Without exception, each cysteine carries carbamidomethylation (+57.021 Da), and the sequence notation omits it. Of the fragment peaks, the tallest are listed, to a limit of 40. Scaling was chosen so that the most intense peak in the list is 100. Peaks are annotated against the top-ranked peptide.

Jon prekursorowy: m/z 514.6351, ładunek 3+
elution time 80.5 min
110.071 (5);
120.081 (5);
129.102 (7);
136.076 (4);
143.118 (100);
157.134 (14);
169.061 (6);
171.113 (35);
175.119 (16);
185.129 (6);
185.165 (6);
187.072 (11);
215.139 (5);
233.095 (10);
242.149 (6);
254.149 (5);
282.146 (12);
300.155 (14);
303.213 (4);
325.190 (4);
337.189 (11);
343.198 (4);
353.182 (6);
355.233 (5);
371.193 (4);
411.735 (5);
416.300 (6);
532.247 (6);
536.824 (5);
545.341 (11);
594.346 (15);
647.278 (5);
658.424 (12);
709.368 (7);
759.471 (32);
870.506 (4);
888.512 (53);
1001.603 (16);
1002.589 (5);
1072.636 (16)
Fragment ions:
a2: 143.12
LA-CO internal: 157.13
EG-H2O internal: 169.06
b2: 171.11
y1: 175.12
LA internal: 185.13
EG internal: 187.07
TI internal: 215.14
GLA internal: 242.15
b3-H2O: 282.15
b3: 300.16
y2: 303.21
GLAI internal: 355.23
EGLA internal: 371.19
y3: 416.30
y9++: 536.82
y4: 545.34
y5: 658.42
y6: 759.47
y7-H2O: 870.51
y7: 888.51
y8: 1001.60
y9: 1072.64
Proposed peptides:
1) GIEGLAIETIELKR, probability 0.99
Mods: none
Formula: C68H120N18O22
Theoretical neutral mass: 1540.8825 Da
Precursor mass error: +0.7 ppm
Share of listed intensity explained: 78%
Bond coverage: 11 of 13
Source protein: Probable nicotinate-nucleotide adenylyltransferase (nadD, Q8DSI6)
Protein's organism: Streptococcus mutans

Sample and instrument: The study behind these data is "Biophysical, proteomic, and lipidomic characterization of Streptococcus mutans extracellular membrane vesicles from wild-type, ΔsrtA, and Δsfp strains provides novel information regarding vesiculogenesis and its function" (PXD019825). Species: Streptococcus mutans serotype C. Sample conditions: material: cytoplasmic membrane; medium: Terleckyj defined medium; genotype: sfp deletion. The protein sample was treated with trypsin for digestion. The spectra were recorded on Q Exactive HF.